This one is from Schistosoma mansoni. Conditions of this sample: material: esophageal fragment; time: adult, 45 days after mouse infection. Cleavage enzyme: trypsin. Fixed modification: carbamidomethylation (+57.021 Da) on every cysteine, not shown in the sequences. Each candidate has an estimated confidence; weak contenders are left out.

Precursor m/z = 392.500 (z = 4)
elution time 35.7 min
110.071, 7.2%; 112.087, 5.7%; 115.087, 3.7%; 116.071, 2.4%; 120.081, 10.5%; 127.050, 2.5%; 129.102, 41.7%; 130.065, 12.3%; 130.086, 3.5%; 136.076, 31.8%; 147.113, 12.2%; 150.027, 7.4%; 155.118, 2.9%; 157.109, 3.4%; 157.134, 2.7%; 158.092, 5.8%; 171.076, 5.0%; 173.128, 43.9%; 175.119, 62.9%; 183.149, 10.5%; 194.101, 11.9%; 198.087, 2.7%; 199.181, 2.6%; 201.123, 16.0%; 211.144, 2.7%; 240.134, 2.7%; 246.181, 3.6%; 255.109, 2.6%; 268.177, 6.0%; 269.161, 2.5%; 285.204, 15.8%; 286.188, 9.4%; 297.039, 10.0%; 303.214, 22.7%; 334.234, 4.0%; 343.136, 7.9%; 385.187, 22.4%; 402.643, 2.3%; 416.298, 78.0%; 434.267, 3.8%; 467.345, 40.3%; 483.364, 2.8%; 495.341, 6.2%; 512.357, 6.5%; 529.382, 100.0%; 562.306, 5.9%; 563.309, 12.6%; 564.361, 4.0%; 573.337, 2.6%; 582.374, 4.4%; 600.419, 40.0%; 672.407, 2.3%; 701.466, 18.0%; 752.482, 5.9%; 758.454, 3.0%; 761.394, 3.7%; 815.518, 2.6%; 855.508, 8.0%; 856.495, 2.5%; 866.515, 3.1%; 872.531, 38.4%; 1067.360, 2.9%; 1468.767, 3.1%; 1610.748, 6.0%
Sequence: RKPISLGNTAILKR - high, 99%
Formula: C69H127N23O18 | Matched intensity: 67% | Source protein: ATP synthase subunit d, mitochondrial (G4LYX7) | Location: 153-166 | Precursor neutral mass: 1565.971 Da | Residues whose order the peaks leave open: R1-K2, P3-I4
Labelled peaks:
mz,ion
112.087,R-NH3 immonium
157.109,y1-H2O
158.092,y1-NH3
173.128,IS-CO internal
175.119,y1
183.149,PI-CO internal
201.123,IS internal
211.144,PI internal
268.177,b2-NH3
285.204,b2
286.188,y2-NH3
303.214,y2
416.298,y3
467.345,a4
495.341,b4
512.357,y4-NH3
529.382,y4
564.361,b5-H2O
582.374,b5
600.419,y5
701.466,y6
752.482,b7
815.518,y7
855.508,y8-NH3
866.515,b8
872.531,y8